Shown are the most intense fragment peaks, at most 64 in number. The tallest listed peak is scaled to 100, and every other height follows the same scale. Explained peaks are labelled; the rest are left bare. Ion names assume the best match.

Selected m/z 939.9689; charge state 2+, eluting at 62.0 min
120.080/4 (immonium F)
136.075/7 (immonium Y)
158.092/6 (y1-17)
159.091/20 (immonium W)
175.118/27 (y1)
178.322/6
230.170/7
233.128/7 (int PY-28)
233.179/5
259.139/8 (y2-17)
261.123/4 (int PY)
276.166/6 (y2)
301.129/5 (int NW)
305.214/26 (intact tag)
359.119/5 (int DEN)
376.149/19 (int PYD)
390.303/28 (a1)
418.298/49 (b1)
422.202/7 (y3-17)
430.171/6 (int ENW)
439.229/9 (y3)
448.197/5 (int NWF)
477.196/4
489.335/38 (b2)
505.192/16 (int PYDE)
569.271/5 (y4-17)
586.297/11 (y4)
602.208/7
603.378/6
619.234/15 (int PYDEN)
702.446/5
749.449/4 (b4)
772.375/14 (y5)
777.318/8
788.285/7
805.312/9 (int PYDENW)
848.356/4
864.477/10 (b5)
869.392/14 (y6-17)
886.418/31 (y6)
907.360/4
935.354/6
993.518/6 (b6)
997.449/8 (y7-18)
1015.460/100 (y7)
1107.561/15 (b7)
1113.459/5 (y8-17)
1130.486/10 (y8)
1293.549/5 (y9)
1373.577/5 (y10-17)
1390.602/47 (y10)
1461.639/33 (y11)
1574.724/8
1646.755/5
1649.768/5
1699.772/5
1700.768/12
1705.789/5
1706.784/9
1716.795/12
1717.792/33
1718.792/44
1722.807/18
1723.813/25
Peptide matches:
1. (tmtpro)-LAPYDENWFYTR (99%)
Molecular formula: C83[13C]7H124N18[15N]2O24 | Monoisotopic mass: 1877.9273 Da | Bond coverage: 11 of 11 | Taxon: Homo sapiens | Observed mass: 1877.923 Da

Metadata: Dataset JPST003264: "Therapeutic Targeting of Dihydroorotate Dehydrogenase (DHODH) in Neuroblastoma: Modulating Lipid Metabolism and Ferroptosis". Sample: Homo sapiens. The study tests whether the multi-kinase inhibitor Regorafenib acts through DHODH inhibition in neuroblastoma. Proteomes of SK-N-BE(2)C cells treated with Regorafenib or DMSO were compared with DHODH shRNA knockdown and LacZ control cells, three biological replicates each. All samples were multiplexed in one TMTpro 18-plex set and fractionated. Cells lysed in SDC/SLS phase-transfer buffer, reduced, alkylated, Lys-C/trypsin digested, TMTpro 18-plex labelled, pooled, high-pH reversed-phase fractionated into 8 fractions; nano-LC C18 50 min gradient, Orbitrap Fusion Lumos DDA HCD MS2. Sample details: strain: SK-N-BE(2)C; material: cells; medium: DMEM with 10% fetal bovine serum; mixed conditions: Regorafenib vs DMSO vehicle, DHODH shRNA knockdown vs LacZ control; fraction: fraction 7. Enzyme used for proteolysis: trypsin. The spectra come from Orbitrap Fusion Lumos, and fragmentation was by HCD.